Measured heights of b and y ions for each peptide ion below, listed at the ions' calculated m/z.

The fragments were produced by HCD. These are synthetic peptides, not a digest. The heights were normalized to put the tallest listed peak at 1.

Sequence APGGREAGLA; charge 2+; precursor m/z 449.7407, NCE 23
```
m/z 414.222 I 1.00 [y(9)++]
m/z 730.384 I 0.31 [y(8)]
m/z 405.217 I 0.28 [b(9)++]
m/z 696.342 I 0.10 [b(8)]
m/z 169.097 I 0.09 [b(2)]
m/z 809.426 I 0.08 [b(9)]
m/z 827.437 I 0.05 [y(9)]
m/z 203.139 I 0.03 [y(2)]
m/z 348.675 I 0.03 [b(8)++]
m/z 639.321 I 0.02 [b(7)]
m/z 673.363 I 0.02 [y(7)]
m/z 568.284 I 0.02 [b(6)]
m/z 226.119 I 0.01 [b(3)]
m/z 365.696 I 0.01 [y(8)++]
m/z 260.160 I 0.01 [y(3)]
m/z 284.646 I 0.01 [b(6)++]
m/z 320.164 I 0.01 [b(7)++]
m/z 616.341 I 0.01 [y(6)]
m/z 331.198 I 0.01 [y(4)]
```

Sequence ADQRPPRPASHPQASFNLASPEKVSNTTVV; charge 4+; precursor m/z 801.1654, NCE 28
```
m/z 619.975 I 1.00 [b(17)+++]
m/z 657.670 I 0.51 [b(18)+++]
m/z 929.459 I 0.50 [b(17)++]
m/z 1065.035 I 0.43 [b(20)++]
m/z 607.313 I 0.37 [b(11)++]
m/z 1021.519 I 0.37 [b(19)++]
m/z 217.155 I 0.31 [y(2)]
m/z 681.349 I 0.27 [b(19)+++]
m/z 986.001 I 0.21 [b(18)++]
m/z 928.471 I 0.20 [b(26)+++]
m/z 738.378 I 0.18 [y(21)+++]
m/z 710.359 I 0.17 [b(20)+++]
m/z 872.437 I 0.15 [b(16)++]
m/z 755.387 I 0.14 [b(14)++]
m/z 890.456 I 0.13 [b(25)+++]
m/z 480.248 I 0.13 [b(13)+++]
m/z 1073.584 I 0.12 [y(10)]
m/z 798.903 I 0.11 [b(15)++]
m/z 995.836 I 0.10 [b(28)+++]
m/z 532.938 I 0.10 [b(15)+++]
m/z 1160.616 I 0.09 [y(11)]
m/z 861.446 I 0.08 [b(24)+++]
m/z 503.927 I 0.07 [b(14)+++]
m/z 1231.653 I 0.06 [y(12)]
m/z 537.295 I 0.06 [y(10)++]
m/z 581.961 I 0.06 [b(16)+++]
m/z 118.086 I 0.03 [y(1)]
```

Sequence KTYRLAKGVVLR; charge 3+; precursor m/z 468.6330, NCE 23
```
m/z 638.398 I 1.00 [y(11)++]
m/z 431.269 I 0.38 [b(7)++]
m/z 543.361 I 0.35 [y(5)]
m/z 587.875 I 0.28 [y(10)++]
m/z 387.271 I 0.11 [y(3)]
m/z 509.314 I 0.08 [b(9)++]
m/z 733.436 I 0.08 [b(6)]
m/z 175.119 I 0.08 [y(1)]
m/z 336.232 I 0.07 [y(6)++]
m/z 367.221 I 0.06 [b(6)++]
m/z 486.340 I 0.05 [y(4)]
m/z 671.456 I 0.04 [y(6)]
m/z 615.390 I 0.04 [b(11)++]
m/z 288.203 I 0.03 [y(2)]
m/z 506.343 I 0.02 [y(9)++]
m/z 230.150 I 0.02 [b(2)]
m/z 558.848 I 0.01 [b(10)++]
m/z 861.531 I 0.01 [b(7)]
m/z 742.493 I 0.01 [y(7)]
m/z 371.750 I 0.01 [y(7)++]
m/z 549.314 I 0.01 [b(4)]
m/z 243.674 I 0.01 [y(4)++]
```

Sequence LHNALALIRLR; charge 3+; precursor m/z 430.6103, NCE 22
```
m/z 520.340 I 1.00 [y(9)++]
m/z 251.150 I 0.28 [b(2)]
m/z 463.319 I 0.09 [y(8)++]
m/z 588.870 I 0.07 [y(10)++]
m/z 427.800 I 0.03 [y(7)++]
m/z 365.193 I 0.02 [b(3)]
m/z 175.119 I 0.01 [y(1)]
m/z 371.258 I 0.01 [y(6)++]
m/z 620.352 I 0.01 [b(6)]
m/z 501.814 I 0.01 [b(9)++]
m/z 558.356 I 0.01 [b(10)++]
m/z 549.314 I 0.01 [b(5)]
m/z 288.203 I 0.01 [y(2)]
m/z 741.509 I 0.01 [y(6)]
```

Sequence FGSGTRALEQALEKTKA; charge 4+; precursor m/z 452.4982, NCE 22
```
m/z 553.972 I 1.00 [y(16)+++]
m/z 534.965 I 0.51 [y(15)+++]
m/z 205.097 I 0.09 [b(2)]
m/z 505.954 I 0.07 [y(14)+++]
m/z 576.335 I 0.04 [y(5)]
m/z 524.265 I 0.03 [b(10)++]
m/z 689.419 I 0.02 [y(6)]
m/z 559.783 I 0.02 [b(11)++]
m/z 345.213 I 0.02 [y(6)++]
m/z 573.313 I 0.01 [b(16)+++]
m/z 447.293 I 0.01 [y(4)]
m/z 444.761 I 0.01 [y(8)++]
m/z 760.456 I 0.01 [y(7)]
m/z 509.282 I 0.01 [y(9)++]
m/z 292.129 I 0.01 [b(3)]
m/z 380.732 I 0.01 [y(7)++]
m/z 460.235 I 0.01 [b(9)++]
m/z 758.428 I 0.01 [y(14)++]
m/z 395.714 I 0.01 [b(8)++]
m/z 319.198 I 0.01 [y(3)]
m/z 218.150 I 0.01 [y(2)]
m/z 486.947 I 0.01 [y(13)+++]
m/z 565.824 I 0.01 [y(10)++]
m/z 601.343 I 0.01 [y(11)++]
m/z 288.671 I 0.01 [y(5)++]
m/z 790.421 I 0.01 [b(8)]
m/z 224.150 I 0.01 [y(4)++]
m/z 303.653 I 0.01 [b(6)++]
```

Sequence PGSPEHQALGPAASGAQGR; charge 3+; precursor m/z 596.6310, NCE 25
```
m/z 407.712 I 1.00 [y(9)++]
m/z 575.290 I 0.86 [y(6)]
m/z 488.258 I 0.65 [y(5)]
m/z 571.783 I 0.61 [b(12)++]
m/z 871.438 I 0.59 [y(10)]
m/z 646.327 I 0.56 [y(7)]
m/z 436.223 I 0.53 [y(10)++]
m/z 402.685 I 0.49 [b(8)++]
m/z 974.469 I 0.47 [b(10)]
m/z 607.302 I 0.45 [b(13)++]
m/z 814.417 I 0.40 [y(9)]
m/z 487.738 I 0.40 [b(10)++]
m/z 459.227 I 0.40 [b(9)++]
m/z 917.448 I 0.39 [b(9)]
m/z 717.364 I 0.25 [y(8)]
m/z 367.167 I 0.23 [b(7)++]
m/z 650.818 I 0.18 [b(14)++]
m/z 845.916 I 0.17 [y(18)++]
m/z 536.265 I 0.16 [b(11)++]
m/z 242.114 I 0.13 [b(3)]
m/z 773.890 I 0.13 [y(16)++]
m/z 804.363 I 0.12 [b(8)]
m/z 605.268 I 0.11 [b(6)]
m/z 984.522 I 0.11 [y(11)]
m/z 155.081 I 0.11 [b(2)]
m/z 1055.559 I 0.08 [y(12)]
m/z 817.406 I 0.07 [y(17)++]
m/z 492.765 I 0.07 [y(11)++]
m/z 660.842 I 0.07 [y(14)++]
m/z 592.313 I 0.06 [y(13)++]
m/z 431.236 I 0.06 [y(4)]
m/z 288.148 I 0.05 [y(6)++]
m/z 360.199 I 0.05 [y(3)]
m/z 232.140 I 0.05 [y(2)]
m/z 679.328 I 0.03 [b(15)++]
m/z 468.209 I 0.03 [b(5)]
m/z 303.138 I 0.03 [b(6)++]
m/z 714.847 I 0.03 [b(16)++]
m/z 778.876 I 0.03 [b(17)++]
m/z 1213.596 I 0.02 [b(13)]
m/z 175.119 I 0.02 [y(1)]
m/z 323.667 I 0.02 [y(7)++]
```

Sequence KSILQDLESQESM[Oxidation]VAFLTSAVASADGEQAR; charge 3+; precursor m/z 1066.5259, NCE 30
```
m/z 904.412 I 1.00 [y(9)]
m/z 833.375 I 0.80 [y(8)]
m/z 560.279 I 0.70 [y(5)]
m/z 1003.480 I 0.67 [y(10)]
m/z 1262.597 I 0.45 [y(13)]
m/z 1161.549 I 0.42 [y(12)]
m/z 175.119 I 0.39 [y(1)]
m/z 1074.517 I 0.35 [y(11)]
m/z 746.343 I 0.33 [y(7)]
m/z 675.306 I 0.27 [y(6)]
m/z 927.515 I 0.24 [b(8)]
m/z 838.414 I 0.21 [b(15)++]
m/z 1375.681 I 0.20 [y(14)]
m/z 1271.648 I 0.18 [b(11)]
m/z 1014.547 I 0.15 [b(9)]
m/z 374.215 I 0.15 [y(3)]
m/z 442.302 I 0.13 [b(4)]
m/z 1142.605 I 0.13 [b(10)]
m/z 798.472 I 0.13 [b(7)]
m/z 636.328 I 0.12 [b(11)++]
m/z 753.361 I 0.12 [b(13)++]
m/z 802.895 I 0.11 [b(14)++]
m/z 1522.750 I 0.11 [y(15)]
m/z 1358.680 I 0.11 [b(12)]
m/z 685.388 I 0.10 [b(6)]
m/z 1476.711 I 0.09 [b(28)++]
m/z 246.156 I 0.09 [y(2)]
m/z 570.361 I 0.08 [b(5)]
m/z 1675.821 I 0.08 [b(15)]
m/z 503.257 I 0.07 [y(4)]
```

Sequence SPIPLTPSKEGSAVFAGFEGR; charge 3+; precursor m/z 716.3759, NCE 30
```
m/z 925.476 I 1.00 [y(18)++]
m/z 185.092 I 0.35 [b(2)]
m/z 783.378 I 0.31 [y(7)]
m/z 769.884 I 0.29 [y(15)++]
m/z 953.484 I 0.28 [y(9)]
m/z 565.273 I 0.22 [y(5)]
m/z 298.176 I 0.21 [b(3)]
m/z 820.407 I 0.21 [y(16)++]
m/z 636.310 I 0.20 [y(6)]
m/z 1097.537 I 0.11 [y(11)]
m/z 882.447 I 0.09 [y(8)]
m/z 175.119 I 0.07 [y(1)]
m/z 392.193 I 0.06 [y(7)++]
m/z 232.140 I 0.05 [y(2)]
```

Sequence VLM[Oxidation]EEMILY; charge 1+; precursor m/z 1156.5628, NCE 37
```
m/z 360.195 I 1.00 [b(3)]
m/z 213.160 I 0.79 [b(2)]
m/z 618.280 I 0.72 [b(5)]
m/z 489.238 I 0.63 [b(4)]
m/z 749.321 I 0.17 [b(6)]
m/z 295.165 I 0.06 [y(2)]
m/z 182.081 I 0.04 [y(1)]
```

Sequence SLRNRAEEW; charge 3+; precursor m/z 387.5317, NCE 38
```
m/z 414.228 I 1.00 [b(7)++]
m/z 314.188 I 0.68 [b(5)++]
m/z 205.097 I 0.41 [y(1)]
m/z 478.749 I 0.28 [b(8)++]
m/z 201.123 I 0.24 [b(2)]
m/z 349.706 I 0.21 [b(6)++]
m/z 357.224 I 0.13 [b(3)]
m/z 698.406 I 0.05 [b(6)]
```

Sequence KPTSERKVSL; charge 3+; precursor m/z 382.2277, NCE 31
```
m/z 919.521 I 1.00 [y(8)]
m/z 508.790 I 0.98 [y(9)++]
m/z 818.473 I 0.80 [y(7)]
m/z 219.134 I 0.29 [y(2)]
m/z 460.264 I 0.28 [y(8)++]
m/z 699.378 I 0.25 [b(6)]
m/z 132.102 I 0.22 [y(1)]
m/z 350.193 I 0.13 [b(6)++]
m/z 731.441 I 0.07 [y(6)]
m/z 602.398 I 0.07 [y(5)]
m/z 409.740 I 0.06 [y(7)++]
m/z 226.155 I 0.06 [b(2)]
m/z 507.291 I 0.04 [b(9)++]
m/z 446.297 I 0.03 [y(4)]
m/z 414.235 I 0.03 [b(4)]
m/z 414.240 I 0.03 [b(7)++]
m/z 463.775 I 0.03 [b(8)++]
m/z 318.202 I 0.01 [y(3)]
m/z 301.703 I 0.01 [y(5)++]
```